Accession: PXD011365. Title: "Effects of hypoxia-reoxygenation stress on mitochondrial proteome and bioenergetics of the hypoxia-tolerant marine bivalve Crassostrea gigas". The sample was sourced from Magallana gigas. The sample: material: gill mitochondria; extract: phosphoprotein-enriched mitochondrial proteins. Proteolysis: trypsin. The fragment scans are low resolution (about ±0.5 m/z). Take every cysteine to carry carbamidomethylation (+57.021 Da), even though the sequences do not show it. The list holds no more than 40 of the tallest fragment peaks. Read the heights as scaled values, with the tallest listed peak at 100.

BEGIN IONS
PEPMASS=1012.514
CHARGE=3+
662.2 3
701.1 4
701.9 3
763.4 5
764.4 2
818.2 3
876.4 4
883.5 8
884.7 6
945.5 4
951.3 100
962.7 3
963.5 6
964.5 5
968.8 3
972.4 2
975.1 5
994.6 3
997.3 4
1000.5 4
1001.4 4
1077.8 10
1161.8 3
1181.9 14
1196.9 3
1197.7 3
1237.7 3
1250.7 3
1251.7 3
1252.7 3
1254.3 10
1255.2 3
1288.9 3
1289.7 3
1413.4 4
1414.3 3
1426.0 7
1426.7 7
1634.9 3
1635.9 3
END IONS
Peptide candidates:
1. IPTFSQPSIYHEPSSISSISLTESALSR selected as M+1, probability 0.35
2. IPTFSQ(+0.98)PSIYHEPSSISSISLTESALSR, probability 0.20
3. anything else, probability 0.45
The 1 Da shift has two readings: isotope or deamidation.
Measured neutral mass: 3034.520 Da (M+1 peak)
Peak identities under the best match:
763.4,y7
764.4,y7 isotope
876.4,y8
945.5,y9-H2O
951.3,y18 2+
963.5,y9
1250.7,y12
1288.9,y24 2+
1634.9,y16
1635.9,y16 isotope